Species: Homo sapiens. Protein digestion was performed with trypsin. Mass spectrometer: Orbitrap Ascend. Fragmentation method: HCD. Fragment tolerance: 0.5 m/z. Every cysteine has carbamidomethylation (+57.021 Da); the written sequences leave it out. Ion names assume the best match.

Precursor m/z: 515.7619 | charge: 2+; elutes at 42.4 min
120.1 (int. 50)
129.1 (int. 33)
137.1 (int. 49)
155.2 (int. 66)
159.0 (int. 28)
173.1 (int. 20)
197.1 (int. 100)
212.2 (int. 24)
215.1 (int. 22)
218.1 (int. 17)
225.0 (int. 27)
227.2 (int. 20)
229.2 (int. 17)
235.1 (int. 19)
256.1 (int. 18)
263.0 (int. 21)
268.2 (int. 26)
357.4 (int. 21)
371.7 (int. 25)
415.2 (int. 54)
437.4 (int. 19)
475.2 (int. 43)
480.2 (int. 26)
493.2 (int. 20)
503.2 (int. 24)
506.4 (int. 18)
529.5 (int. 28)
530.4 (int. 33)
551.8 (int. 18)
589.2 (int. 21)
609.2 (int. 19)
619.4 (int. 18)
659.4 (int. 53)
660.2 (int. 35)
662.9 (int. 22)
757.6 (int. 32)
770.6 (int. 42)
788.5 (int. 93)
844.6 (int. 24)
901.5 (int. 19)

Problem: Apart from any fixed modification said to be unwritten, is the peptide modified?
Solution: Yes. Mods: a heavy SILAC label on K8.

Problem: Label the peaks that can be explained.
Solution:
| m/z | ion |
|---|---|
| 155.2 | y1 +K[Label:13C(6)15N(2)] |
| 268.2 | y2 +I |
| 415.2 | y3 +F |
| 530.4 | y4 +D |
| 659.4 | y5 +E |
| 788.5 | y6 +E |
| 901.5 | y7 +L |
| 137.1 | y1-H2O |
| 215.1 | a2 |
| 120.1 | immonium F |

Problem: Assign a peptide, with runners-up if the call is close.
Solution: ELEEDFIK[Label:13C(6)15N(2)]
How sure: near certain, 99%

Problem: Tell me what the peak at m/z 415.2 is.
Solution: The ion at m/z 415.2 is y3, corresponding to the last 3 residues (FIK), charge 1+.

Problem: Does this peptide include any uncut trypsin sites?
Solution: Zero.

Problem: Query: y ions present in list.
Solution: y1, y2, y3, y4, y5, y6 and y7.